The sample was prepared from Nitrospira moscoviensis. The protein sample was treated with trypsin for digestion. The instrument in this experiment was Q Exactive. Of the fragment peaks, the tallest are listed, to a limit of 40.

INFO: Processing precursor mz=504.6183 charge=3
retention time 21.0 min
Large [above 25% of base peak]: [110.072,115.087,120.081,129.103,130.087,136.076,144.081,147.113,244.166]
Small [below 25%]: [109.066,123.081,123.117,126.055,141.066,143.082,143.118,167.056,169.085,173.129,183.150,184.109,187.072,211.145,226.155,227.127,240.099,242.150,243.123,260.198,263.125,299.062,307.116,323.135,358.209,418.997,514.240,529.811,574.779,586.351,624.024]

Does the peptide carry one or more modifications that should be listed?
Yes, the peptide carries formylation on the N-terminus.

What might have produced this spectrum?
[+27.9949]-PNTIARIMTKNPK, high, 85%

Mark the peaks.
b1 126.055
y1-H2O 129.103
y1-NH3 130.087
y1 147.113
y2-H2O 226.155
b2 240.099
y2 244.166
b3-H2O 323.135
y3 358.209
y9^2 529.811
y10^2 586.351